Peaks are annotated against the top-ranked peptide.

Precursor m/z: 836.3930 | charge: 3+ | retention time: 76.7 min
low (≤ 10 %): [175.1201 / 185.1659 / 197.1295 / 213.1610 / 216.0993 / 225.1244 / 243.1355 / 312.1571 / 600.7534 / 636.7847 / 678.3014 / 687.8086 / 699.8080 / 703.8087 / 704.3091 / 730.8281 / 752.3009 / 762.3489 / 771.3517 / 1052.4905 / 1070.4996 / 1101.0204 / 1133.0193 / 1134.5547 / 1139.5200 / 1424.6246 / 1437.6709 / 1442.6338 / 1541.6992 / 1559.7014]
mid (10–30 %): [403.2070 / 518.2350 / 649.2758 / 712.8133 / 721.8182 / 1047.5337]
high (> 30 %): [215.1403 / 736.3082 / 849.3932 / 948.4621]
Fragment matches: y1 +R at 175.1201, y3 +NN at 403.2070, y4 +D at 518.2350, y5 +M at 649.2758, y6 +S at 736.3082, y7 +L at 849.3932, y8 +V at 948.4621, y9 +V at 1047.5337, y10 +S at 1134.5547, y13 +SDT at 1437.6709, y20++ at 1133.0193, b2 +EL at 243.1355, b9 at 1070.4996, b11++ +SD at 636.7847, b13++ +TS at 730.8281, b14 +V at 1559.7014, y20-CH4SO++ at 1101.0204, b2-H2O at 225.1244, b3-H2O at 312.1571, b9-H2O at 1052.4905, b10-H2O at 1139.5200, b12-H2O++ at 678.3014, b13-H2O at 1442.6338, b13-H2O++ at 721.8182, b14-H2O at 1541.6992, b14-H2O++ at 771.3517, a2 at 215.1403, int. VL-CO at 185.1659, int. VL at 213.1610, int. SQ at 216.0993
Match: ELSQM[Oxidation]QTHVSDTSVVLSMDNNR
Confidence: firm
Mass error: +5.7 ppm; Intensity explained: 87%; Observed mass: 2506.157 Da; Stretches of unproven order: E1-L2, S3-V9, S10-D11

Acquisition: Sample source (organism): Homo sapiens. Conditions of this sample: material: saliva; clinical group: healthy; fraction: 3. Fragmentation type: HCD.